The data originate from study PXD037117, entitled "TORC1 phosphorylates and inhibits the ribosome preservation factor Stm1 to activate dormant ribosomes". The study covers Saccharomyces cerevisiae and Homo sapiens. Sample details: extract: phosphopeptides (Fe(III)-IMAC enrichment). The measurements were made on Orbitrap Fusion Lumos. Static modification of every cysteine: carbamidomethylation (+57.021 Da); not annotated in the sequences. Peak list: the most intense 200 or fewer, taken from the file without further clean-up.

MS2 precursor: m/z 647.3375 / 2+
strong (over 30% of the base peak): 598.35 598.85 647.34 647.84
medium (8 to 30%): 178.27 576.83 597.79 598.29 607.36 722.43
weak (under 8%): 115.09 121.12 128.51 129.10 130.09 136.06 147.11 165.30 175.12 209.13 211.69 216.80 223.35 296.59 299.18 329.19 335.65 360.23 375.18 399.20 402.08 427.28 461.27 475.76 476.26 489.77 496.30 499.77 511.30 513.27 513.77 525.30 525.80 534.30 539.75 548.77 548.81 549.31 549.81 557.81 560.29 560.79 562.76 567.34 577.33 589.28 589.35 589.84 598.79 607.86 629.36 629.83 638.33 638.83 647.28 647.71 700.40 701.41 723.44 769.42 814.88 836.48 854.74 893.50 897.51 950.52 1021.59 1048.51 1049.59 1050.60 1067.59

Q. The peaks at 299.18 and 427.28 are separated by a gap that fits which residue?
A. gap=128.10; residue=lysine (K); residue mass=128.09

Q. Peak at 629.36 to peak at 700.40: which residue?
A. Peak-to-peak difference 71.04; matches alanine (A), residue mass 71.04.

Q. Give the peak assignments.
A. a2 at 115.09 | y1-H2O at 129.10 | y1-NH3 at 130.09 | y1 at 147.11 | b3 at 299.18 | y4 at 360.23 | b4 at 427.28 | y5 at 461.27 | b11-H3PO4++ at 475.76 | b11-H3PO4++ isotope at 476.26 | b5-H3PO4 at 496.30 | b12-H3PO4++ at 525.30 | b12-H3PO4++ isotope at 525.80 | b6-H3PO4 at 567.34 | parent-H3PO4++ at 598.35 | parent-H3PO4++ isotope at 598.85 | y7 at 629.36 | parent-H2O++ at 638.33 | parent-H2O++ isotope at 638.83 | parent++ at 647.34 | parent++ isotope at 647.84 | y8 at 700.40 | y8 isotope at 701.41 | y9-H3PO4 at 769.42 | b9-H3PO4 at 836.48 | b10-H3PO4 at 893.50 | y10-H3PO4 at 897.51 | b11-H3PO4 at 950.52 | b12-H3PO4 at 1049.59 | b12-H3PO4 isotope at 1050.60

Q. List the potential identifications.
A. AARKS[Phospho]APATGGVK, 0.99

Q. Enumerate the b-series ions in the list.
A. b3 and b4.

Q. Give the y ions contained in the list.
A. y1, y4, y5, y7 and y8.

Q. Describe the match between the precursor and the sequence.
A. The computed m/z is 647.3374; the error is therefore +0.2 ppm.

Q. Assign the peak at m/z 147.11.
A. At m/z 147.11 the ion is y1, which denotes the last residue (K), charge 1+.